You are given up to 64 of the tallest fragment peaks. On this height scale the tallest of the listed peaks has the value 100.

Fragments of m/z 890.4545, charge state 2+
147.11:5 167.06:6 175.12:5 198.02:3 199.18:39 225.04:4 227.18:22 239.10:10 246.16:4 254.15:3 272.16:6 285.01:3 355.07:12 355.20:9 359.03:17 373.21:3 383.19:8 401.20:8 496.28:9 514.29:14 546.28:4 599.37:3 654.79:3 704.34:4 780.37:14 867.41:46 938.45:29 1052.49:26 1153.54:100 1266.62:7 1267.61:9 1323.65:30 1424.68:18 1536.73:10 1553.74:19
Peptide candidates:
* LIETGITNASSFNWAR (prob. 99%)
Mods: none; Molecular formula: C79H122N22O25; Theoretical neutral mass: 1778.8951 Da; Precursor mass error: -0.4 ppm; Share of listed intensity explained: 82%; Bond coverage: 12 of 15; Protein's organism: Flavobacterium johnsoniae; Neutral mass: 1778.894 Da; Order not shown by the fragments: S11-F12, N13-W14
Ions assigned:
y1	175.12
y2	246.16
y4	546.28
y6	780.37
y7	867.41
y8	938.45
y9	1052.49
y10	1153.54
y11	1266.62
y12	1323.65
y13	1424.68
y14	1553.74
b2	227.18
b5	514.29
y13-NH3++	704.34
y14-NH3	1536.73
b5-H2O	496.28
a2	199.18
TGI-H2O internal	254.15
TGI internal	272.16
TGIT internal	373.21
IETG internal	401.20

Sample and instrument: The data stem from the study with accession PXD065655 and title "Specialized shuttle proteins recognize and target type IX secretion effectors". Taxonomy: Flavobacterium johnsoniae. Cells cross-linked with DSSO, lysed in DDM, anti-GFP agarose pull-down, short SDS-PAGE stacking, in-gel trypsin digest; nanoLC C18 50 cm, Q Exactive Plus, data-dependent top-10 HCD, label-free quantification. Sample details: strain: CJ1827 (streptomycin-resistant derivative of ATCC 17061); material: cell lysate; medium: Casitone Yeast Extract (CYE); extract: anti-GFP co-immunoprecipitation after DSSO cross-linking. Proteins were cut into peptides with trypsin. Acquisition instrument: Q Exactive Plus. Processing: isotope clusters collapsed and converted to charge 1; other peaks left as measured.